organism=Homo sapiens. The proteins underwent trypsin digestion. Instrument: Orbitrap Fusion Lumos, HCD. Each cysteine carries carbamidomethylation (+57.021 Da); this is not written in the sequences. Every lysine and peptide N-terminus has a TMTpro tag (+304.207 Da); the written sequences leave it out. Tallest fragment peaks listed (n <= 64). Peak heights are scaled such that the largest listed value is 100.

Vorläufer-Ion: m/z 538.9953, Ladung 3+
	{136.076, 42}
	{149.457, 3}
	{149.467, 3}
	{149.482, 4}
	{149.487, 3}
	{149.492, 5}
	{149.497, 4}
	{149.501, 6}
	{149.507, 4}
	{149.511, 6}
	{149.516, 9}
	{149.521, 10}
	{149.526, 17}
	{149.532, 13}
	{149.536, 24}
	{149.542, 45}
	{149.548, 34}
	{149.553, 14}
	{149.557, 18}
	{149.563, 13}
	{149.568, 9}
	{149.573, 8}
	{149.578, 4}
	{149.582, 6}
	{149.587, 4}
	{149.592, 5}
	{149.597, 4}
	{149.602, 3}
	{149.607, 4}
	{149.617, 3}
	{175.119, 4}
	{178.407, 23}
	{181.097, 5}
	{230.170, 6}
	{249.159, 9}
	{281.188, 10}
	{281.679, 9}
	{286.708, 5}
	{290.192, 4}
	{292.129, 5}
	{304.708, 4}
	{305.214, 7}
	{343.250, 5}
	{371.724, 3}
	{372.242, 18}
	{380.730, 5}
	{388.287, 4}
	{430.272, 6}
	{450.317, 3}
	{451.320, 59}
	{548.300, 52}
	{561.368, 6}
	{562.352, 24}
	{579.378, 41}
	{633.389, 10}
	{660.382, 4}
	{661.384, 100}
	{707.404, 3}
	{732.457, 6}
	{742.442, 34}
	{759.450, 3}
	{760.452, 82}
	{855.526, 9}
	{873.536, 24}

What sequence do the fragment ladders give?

Neutral precursor mass: 1613.964 Da, from m/z 538.9953 at charge 3+.

y ladder (C-terminus first), start = water + proton (19.018):
y1 451.320: +432.302 = K(+304.21)
y2 579.378: +128.058 = Q
y3 742.442: +163.064 = Y
y4 855.526: +113.084 = L/I
From: last y ion; to: whole peptide (MH+); difference: 759.45 = a gap, left open

With a proton (1.007) as the starting point, the b ladder from the N-terminus reads:
b? 548.300: +547.293 = a mass that would fit D + Q, or E + N, or G + W, after taking off the terminal +304.21
b? 661.384: +113.084 = L/I
b? 760.452: +99.068 = V
b? 873.536: +113.084 = L/I
(MH+ - H2O) less the final b ion: 723.42 = a gap, left open

These steps get as far as (547.293 Da)LVLYQK, leaving the gaps open. I and L are not distinguished.

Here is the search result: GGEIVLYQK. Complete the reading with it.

547.293 = [+304.2071]-GGE (calculated 547.293)
Peptide mass: 1613.964 Da (calculated).

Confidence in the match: high, 99%
Interpreted peaks: 451.320 is y1 +K; 579.378 is y2 +Q; 290.192 is y2^2+; 742.442 is y3 +Y; 371.724 is y3^2+; 855.526 is y4 +L; 548.300 is b3 +GGE; 661.384 is b4 +I; 760.452 is b5 +V; 873.536 is b6 +L; 561.368 is y2-H2O; 562.352 is y2-NH3; 281.679 is y2-NH3^2+; 633.389 is a4; 732.457 is a5; 292.129 is int. YQ; 136.076 is Y immonium; 305.214 is whole tag